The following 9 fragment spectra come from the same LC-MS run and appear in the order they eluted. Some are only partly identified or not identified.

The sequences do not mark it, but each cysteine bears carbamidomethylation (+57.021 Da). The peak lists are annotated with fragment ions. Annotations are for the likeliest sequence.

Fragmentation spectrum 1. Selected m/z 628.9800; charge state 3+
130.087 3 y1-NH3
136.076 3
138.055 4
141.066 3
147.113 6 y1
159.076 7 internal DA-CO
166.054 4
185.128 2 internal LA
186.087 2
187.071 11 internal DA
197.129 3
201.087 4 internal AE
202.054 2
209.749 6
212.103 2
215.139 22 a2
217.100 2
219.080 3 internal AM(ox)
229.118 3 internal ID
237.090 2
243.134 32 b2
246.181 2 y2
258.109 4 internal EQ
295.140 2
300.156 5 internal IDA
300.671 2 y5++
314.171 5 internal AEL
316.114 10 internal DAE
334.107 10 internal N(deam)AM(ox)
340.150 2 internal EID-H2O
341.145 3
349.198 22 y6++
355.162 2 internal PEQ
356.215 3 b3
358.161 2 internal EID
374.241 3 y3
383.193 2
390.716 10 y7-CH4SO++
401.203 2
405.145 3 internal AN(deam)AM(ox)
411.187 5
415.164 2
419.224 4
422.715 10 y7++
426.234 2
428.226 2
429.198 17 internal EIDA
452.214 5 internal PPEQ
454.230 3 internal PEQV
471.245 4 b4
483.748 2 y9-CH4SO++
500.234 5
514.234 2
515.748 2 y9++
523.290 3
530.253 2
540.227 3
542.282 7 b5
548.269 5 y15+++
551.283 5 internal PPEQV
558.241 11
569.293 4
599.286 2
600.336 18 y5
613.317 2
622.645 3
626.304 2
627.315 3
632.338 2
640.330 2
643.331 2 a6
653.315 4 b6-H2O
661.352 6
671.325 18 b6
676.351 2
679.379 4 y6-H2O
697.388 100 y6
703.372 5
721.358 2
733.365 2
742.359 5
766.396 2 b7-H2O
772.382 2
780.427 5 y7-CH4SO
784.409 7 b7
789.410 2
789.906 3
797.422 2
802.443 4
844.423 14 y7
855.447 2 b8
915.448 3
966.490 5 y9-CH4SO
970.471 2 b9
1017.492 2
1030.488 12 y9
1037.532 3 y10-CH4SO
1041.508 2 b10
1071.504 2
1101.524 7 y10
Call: IEIDAELAN(deam)AM(ox)PPEQVK
Certainty: 99%
Runners-up: none in contention
Elemental formula: C81H133N19O30S | Mass error: -0.3 ppm | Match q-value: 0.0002 | Organism: Cupriavidus necator

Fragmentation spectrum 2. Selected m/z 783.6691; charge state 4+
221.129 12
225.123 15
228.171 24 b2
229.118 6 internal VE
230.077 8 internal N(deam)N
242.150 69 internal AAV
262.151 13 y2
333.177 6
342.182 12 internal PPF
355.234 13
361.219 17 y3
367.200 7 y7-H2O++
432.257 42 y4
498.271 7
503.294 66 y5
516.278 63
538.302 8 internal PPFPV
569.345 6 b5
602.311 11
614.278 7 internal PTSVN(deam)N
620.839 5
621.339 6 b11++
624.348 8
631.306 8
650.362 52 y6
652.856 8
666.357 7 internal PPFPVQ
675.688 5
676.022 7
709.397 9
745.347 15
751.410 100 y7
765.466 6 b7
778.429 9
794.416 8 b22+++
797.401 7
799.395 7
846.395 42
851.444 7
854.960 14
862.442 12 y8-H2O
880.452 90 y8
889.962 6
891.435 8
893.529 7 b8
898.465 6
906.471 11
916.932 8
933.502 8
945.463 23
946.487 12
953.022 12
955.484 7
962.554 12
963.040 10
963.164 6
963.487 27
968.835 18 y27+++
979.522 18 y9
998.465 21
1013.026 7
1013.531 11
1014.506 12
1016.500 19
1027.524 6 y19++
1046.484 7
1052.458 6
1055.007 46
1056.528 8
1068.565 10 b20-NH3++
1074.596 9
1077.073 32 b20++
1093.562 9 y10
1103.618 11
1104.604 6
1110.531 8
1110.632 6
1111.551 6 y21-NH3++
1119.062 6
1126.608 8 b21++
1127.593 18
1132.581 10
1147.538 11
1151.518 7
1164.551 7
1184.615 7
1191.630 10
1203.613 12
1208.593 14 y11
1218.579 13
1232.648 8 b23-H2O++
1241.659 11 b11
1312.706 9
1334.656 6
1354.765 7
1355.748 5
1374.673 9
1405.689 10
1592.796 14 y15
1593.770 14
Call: VKPPFPVQQGYLGKPTSVN(deam)NVETFAAVSR
Certainty: 90%
Runners-up: VKPPFPVQQGYLGKPTSVNN(deam)VETFAAVSR (10%)
Elemental formula: C143H223N37O42 | Mass error: +0.7 ppm | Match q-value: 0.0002 | Organism: Cupriavidus necator

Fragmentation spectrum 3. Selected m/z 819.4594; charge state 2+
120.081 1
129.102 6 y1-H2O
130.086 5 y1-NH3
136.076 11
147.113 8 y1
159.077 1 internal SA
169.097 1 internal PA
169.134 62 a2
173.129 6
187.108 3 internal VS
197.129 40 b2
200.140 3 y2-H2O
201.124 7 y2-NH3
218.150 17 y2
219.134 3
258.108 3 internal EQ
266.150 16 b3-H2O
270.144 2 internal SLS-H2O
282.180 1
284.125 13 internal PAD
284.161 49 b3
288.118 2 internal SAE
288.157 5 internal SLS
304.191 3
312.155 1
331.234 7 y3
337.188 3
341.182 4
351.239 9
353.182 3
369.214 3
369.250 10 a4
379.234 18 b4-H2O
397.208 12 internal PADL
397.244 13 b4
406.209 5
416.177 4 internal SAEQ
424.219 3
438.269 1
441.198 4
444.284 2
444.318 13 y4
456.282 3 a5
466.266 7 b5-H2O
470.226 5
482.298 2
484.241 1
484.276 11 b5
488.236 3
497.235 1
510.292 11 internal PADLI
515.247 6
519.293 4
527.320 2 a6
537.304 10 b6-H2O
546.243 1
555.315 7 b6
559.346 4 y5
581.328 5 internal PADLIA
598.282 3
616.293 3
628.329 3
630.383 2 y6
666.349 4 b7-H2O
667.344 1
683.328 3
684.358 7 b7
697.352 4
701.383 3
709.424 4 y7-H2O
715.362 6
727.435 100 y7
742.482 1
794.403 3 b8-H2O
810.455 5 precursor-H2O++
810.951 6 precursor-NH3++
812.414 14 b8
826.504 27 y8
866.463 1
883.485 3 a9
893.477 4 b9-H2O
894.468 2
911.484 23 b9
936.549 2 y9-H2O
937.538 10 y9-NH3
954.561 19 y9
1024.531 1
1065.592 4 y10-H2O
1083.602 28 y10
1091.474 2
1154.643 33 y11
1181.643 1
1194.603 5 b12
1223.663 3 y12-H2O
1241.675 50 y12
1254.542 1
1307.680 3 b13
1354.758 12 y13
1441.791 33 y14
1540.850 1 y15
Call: PVSLSAEQVPADLIAK
Certainty: 99%
Runners-up: none in contention
Elemental formula: C73H124N18O24 | Mass error: +0.4 ppm | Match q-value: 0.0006 | Organism: Cupriavidus necator

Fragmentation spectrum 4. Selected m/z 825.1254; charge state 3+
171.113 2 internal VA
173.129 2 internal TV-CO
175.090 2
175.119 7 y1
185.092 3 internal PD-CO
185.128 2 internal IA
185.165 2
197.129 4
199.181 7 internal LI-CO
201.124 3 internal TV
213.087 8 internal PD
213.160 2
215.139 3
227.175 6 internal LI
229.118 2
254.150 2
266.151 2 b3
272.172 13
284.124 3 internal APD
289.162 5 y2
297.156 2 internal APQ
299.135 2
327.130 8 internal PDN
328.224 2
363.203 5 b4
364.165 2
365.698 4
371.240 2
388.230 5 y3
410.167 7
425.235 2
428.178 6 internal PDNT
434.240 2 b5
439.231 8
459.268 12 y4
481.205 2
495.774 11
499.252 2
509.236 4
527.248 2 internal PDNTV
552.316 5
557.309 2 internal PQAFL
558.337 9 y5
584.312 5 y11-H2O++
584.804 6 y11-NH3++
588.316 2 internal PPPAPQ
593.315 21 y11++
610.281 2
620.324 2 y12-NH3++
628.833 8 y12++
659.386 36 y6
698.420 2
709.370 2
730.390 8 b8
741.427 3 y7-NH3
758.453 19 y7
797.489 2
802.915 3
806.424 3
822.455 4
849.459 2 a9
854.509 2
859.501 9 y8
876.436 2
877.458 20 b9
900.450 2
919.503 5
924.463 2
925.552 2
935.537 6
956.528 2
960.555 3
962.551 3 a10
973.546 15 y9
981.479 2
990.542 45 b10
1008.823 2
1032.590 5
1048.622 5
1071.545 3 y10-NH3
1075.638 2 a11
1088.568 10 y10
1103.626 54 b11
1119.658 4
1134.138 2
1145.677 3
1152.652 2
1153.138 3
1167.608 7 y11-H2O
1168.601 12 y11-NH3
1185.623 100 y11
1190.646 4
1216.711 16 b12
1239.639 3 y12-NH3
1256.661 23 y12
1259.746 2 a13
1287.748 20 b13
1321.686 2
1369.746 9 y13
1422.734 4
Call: APPPAPQAFLIIAPDNTVTVAVNR at M+1
Certainty: 95%
Runners-up: APPAPPQAFLIIAPDNTVTVAVNR at M+1 (5%)
Elemental formula: C113H182N30O32 | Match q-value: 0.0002 | Organism: Cupriavidus necator

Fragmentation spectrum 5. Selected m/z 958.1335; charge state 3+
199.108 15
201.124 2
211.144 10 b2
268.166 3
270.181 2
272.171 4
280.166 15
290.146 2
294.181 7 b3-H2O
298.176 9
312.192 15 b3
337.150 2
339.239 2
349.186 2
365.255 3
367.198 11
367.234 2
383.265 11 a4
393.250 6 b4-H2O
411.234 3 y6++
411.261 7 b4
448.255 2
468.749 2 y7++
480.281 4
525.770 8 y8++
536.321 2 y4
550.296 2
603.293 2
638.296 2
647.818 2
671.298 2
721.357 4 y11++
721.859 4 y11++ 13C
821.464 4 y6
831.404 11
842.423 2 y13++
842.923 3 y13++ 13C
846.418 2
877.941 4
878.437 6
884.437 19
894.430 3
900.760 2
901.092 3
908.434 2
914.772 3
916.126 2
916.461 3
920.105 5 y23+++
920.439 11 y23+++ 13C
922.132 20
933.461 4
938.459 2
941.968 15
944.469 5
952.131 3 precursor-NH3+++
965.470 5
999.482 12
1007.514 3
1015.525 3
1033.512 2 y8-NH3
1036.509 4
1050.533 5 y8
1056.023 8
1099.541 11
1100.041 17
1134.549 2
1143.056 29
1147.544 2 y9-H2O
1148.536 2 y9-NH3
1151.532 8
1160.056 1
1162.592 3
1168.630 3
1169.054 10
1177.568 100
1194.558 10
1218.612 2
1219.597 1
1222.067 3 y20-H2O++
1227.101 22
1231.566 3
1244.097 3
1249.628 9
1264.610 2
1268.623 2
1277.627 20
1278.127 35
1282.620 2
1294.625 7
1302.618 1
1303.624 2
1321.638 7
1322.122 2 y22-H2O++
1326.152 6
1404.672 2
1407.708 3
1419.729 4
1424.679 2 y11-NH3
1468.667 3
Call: IPTVCSSLDQSLEYLDNDREFLTR at M+1
Certainty: 85%
Runners-up: another sequence or form (15%)
Elemental formula: C123H195N33O44S | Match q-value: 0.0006 | Organism: Cupriavidus necator

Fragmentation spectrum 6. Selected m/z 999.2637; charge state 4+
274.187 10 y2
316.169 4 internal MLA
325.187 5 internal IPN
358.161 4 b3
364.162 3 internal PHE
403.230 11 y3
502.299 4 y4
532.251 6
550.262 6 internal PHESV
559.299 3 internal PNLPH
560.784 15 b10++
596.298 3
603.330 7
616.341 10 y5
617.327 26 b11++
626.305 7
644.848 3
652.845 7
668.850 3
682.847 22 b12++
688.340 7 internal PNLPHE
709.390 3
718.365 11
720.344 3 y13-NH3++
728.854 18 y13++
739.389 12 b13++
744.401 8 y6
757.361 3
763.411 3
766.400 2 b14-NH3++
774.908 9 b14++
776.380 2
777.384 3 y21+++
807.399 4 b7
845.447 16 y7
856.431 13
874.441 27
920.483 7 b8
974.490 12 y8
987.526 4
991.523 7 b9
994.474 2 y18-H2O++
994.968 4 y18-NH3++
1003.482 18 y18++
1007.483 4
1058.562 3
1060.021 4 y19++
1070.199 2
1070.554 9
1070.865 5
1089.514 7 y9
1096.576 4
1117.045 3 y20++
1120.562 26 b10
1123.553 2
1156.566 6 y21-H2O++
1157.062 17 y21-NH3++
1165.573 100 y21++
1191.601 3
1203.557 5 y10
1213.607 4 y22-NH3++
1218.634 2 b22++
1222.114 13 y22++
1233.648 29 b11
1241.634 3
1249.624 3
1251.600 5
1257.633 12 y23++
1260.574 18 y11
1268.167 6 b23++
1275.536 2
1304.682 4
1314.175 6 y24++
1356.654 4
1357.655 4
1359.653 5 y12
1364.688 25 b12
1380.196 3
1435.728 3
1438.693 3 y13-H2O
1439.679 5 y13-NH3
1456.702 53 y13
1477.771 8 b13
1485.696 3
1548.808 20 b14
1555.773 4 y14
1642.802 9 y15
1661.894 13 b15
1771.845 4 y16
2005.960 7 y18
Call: LDEIQAHLAELMLAIPNLPHESVPVGNDETQNVEVR at M+3
Certainty: 99%
Runners-up: none in contention
Elemental formula: C173H280N48O58S | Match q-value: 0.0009 | Organism: Cupriavidus necator

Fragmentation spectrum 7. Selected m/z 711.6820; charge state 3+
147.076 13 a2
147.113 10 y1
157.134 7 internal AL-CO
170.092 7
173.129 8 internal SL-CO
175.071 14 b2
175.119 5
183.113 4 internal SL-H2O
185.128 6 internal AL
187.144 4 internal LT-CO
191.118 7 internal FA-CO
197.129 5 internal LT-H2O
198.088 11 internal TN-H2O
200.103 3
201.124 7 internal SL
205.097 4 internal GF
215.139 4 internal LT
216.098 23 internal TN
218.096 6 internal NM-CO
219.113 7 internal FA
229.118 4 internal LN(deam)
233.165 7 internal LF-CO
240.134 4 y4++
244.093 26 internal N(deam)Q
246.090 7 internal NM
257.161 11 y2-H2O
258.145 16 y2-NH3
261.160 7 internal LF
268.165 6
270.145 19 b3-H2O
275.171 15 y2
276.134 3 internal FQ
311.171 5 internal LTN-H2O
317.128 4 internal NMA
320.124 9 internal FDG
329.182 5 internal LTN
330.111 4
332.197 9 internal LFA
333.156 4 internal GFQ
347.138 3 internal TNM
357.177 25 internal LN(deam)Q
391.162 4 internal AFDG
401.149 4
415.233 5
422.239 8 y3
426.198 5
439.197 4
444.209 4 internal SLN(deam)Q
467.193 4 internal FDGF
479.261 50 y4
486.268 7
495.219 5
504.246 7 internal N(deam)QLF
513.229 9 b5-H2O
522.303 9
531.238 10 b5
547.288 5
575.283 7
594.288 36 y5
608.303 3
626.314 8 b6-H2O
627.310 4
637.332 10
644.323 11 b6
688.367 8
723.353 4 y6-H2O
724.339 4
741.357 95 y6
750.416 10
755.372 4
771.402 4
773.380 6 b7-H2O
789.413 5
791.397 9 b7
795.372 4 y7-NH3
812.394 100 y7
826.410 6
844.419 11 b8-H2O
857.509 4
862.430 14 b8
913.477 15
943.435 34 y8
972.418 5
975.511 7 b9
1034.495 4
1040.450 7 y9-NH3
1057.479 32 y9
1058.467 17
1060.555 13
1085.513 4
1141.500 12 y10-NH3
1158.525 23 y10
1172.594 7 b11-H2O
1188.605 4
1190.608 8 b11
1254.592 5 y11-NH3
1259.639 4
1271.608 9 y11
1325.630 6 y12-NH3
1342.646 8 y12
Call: SSLN(deam)QLFALTNMAFDGFQK
Certainty: 95%
Runners-up: SSLNQ(deam)LFALTNMAFDGFQK (5%)
Elemental formula: C96H145N23O30S | Mass error: -0.3 ppm | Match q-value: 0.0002 | Organism: Cupriavidus necator

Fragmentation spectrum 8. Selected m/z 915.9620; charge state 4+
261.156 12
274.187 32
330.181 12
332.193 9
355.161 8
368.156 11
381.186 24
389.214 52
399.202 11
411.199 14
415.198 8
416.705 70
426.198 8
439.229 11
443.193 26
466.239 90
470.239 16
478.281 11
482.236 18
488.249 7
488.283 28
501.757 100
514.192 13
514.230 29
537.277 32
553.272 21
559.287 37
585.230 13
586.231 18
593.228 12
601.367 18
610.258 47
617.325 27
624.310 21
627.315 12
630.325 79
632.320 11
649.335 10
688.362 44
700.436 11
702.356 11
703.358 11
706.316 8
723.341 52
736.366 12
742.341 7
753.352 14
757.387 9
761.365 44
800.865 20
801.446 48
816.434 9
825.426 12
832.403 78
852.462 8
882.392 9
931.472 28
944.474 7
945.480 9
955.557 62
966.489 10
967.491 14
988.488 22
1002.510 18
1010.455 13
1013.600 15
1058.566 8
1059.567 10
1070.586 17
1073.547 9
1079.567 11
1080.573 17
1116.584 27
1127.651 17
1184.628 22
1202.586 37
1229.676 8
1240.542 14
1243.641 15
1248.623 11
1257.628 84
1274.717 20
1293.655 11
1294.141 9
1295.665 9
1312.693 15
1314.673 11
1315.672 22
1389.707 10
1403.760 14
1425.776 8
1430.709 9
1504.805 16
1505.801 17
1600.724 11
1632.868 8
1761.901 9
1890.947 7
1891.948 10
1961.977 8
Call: no reliable match

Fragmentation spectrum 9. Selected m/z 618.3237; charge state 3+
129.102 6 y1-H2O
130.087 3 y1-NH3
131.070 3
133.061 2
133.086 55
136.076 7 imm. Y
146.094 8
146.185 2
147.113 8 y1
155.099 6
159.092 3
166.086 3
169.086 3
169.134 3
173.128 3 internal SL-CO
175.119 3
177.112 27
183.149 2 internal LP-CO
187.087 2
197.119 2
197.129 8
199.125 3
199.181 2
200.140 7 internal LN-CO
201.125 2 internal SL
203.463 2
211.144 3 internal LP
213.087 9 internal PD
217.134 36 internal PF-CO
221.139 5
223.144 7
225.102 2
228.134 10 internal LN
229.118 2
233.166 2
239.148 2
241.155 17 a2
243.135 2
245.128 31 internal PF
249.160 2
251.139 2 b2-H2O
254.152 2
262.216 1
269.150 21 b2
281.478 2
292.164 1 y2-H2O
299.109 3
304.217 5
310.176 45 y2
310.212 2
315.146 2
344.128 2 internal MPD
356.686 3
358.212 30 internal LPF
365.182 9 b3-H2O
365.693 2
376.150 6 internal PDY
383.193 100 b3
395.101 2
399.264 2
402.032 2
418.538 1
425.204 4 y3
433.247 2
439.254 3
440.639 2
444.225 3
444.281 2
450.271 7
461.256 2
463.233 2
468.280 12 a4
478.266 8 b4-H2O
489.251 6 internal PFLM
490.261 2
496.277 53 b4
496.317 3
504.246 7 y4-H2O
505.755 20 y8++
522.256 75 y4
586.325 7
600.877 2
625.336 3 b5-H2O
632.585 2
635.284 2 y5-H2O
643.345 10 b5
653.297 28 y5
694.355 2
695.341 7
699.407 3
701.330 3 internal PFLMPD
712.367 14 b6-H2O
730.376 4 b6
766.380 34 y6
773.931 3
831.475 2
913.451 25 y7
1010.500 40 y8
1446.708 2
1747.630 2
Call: (+26)-ELNLFSLPFLMPDYK
Certainty: 90%
Runners-up: none in contention
Mass error: +0.6 ppm | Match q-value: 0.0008 | Organism: Cupriavidus necator

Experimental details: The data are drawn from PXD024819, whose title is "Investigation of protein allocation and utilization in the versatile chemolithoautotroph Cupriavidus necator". The sample was sourced from Cupriavidus necator H16. Bead-beating lysis in urea/TEAB, DTT reduction, chloroacetamide alkylation, Lys-C and trypsin digestion, SPE cleanup; nanoLC C18 (50 cm) 90 min gradient on Q Exactive HF, data-dependent top-8 acquisition, label-free. Digestion was done with trypsin. Acquisition: HCD on Q Exactive HF.